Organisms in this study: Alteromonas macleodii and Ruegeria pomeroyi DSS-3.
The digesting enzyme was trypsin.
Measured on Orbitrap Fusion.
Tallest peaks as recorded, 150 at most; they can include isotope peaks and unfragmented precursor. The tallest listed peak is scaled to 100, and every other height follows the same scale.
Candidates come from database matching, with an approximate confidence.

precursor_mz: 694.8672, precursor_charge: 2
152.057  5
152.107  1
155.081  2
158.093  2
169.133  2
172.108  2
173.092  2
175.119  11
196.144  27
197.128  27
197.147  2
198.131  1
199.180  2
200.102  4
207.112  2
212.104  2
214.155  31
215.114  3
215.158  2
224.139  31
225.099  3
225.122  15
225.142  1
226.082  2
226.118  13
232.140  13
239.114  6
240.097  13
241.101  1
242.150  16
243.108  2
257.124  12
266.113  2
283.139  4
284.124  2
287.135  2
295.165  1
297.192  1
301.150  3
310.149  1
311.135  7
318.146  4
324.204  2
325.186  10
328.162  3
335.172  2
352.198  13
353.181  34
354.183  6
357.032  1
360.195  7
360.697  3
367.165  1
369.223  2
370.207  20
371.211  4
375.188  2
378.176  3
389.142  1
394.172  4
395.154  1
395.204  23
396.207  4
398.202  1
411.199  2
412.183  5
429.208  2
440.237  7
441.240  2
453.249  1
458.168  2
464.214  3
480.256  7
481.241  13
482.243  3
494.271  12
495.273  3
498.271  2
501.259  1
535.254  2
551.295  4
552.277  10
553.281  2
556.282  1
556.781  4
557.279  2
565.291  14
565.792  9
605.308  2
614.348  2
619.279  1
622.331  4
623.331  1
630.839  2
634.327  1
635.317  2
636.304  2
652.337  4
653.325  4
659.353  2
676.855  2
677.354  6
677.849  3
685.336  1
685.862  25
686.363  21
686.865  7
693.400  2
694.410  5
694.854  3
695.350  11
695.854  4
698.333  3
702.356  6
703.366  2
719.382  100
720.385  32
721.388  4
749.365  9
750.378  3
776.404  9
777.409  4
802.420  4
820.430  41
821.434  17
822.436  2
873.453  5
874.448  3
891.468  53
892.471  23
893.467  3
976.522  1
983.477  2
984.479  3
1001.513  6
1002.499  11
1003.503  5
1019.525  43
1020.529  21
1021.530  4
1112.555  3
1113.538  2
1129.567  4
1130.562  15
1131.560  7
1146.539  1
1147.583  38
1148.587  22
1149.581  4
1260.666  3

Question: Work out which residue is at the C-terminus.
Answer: R, arginine.

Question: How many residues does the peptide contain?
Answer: It contains 12 residues.

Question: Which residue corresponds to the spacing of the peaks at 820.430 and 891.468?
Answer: The spacing comes out at 71.038. That corresponds to alanine (A), residue mass 71.037.

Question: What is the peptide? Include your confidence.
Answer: {"QLQQATPQVYGR": "99%"}

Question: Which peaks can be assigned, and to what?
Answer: {"155.081": "internal-AT-18", "158.093": "y1-17", "172.108": "internal-QA-28", "173.092": "internal-AT", "175.119": "y1", "200.102": "internal-QA", "214.155": "a2", "215.114": "y2-17", "215.158": "a2 M+1", "224.139": "b2-18", "225.122": "b2-17", "225.142": "b2-18 M+1", "226.118": "internal-PQ", "232.140": "y2", "242.150": "b2", "257.124": "internal-QQ", "283.139": "internal-QAT-18", "301.150": "internal-QAT", "325.186": "internal-PQV", "328.162": "internal-QQA", "352.198": "b3-18", "353.181": "b3-17", "354.183": "b3-17 M+1", "360.195": "y6^2+", "360.697": "y6^2+ M+1", "370.207": "b3", "371.211": "b3 M+1", "378.176": "y3-17", "395.204": "y3", "396.207": "y3 M+1", "398.202": "internal-QATP", "429.208": "internal-QQAT", "480.256": "b4-18", "481.241": "b4-17", "482.243": "b4-17 M+1", "494.271": "y4", "495.273": "y4 M+1", "498.271": "b4", "501.259": "y9-18^2+", "551.295": "b5-18", "552.277": "b5-17", "553.281": "b5-17 M+1", "565.291": "y10-18^2+", "565.792": "y10-18^2+ M+1", "605.308": "y5-17", "622.331": "y5", "623.331": "y5 M+1", "630.839": "y11^2+", "652.337": "b6-18", "653.325": "b6-17", "685.862": "precursor-18^2+", "686.363": "precursor-18^2+ M+1", "686.865": "precursor-18^2+ M+2", "702.356": "y6-17", "703.366": "y6-17 M+1", "719.382": "y6", "720.385": "y6 M+1", "721.388": "y6 M+2", "750.378": "b7-17", "802.420": "y7-18", "820.430": "y7", "821.434": "y7 M+1", "822.436": "y7 M+2", "873.453": "y8-18", "891.468": "y8", "892.471": "y8 M+1", "893.467": "y8 M+2", "976.522": "b9-18", "1001.513": "y9-18", "1002.499": "y9-17", "1003.503": "y9-17 M+1", "1019.525": "y9", "1020.529": "y9 M+1", "1021.530": "y9 M+2", "1129.567": "y10-18", "1130.562": "y10-17", "1131.560": "y10-17 M+1", "1147.583": "y10", "1148.587": "y10 M+1", "1149.581": "y10 M+2", "1260.666": "y11"}

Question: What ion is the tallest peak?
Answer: That's y6 at m/z 719.382, in other words the last 6 residues (PQVYGR), charge 1+.

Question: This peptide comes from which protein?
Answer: Recombinase XerC (SPO3129, Q5LNS4, Ruegeria pomeroyi), residues 165 to 176.

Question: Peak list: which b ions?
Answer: b2, b3 and b4.

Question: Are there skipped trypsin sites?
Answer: No.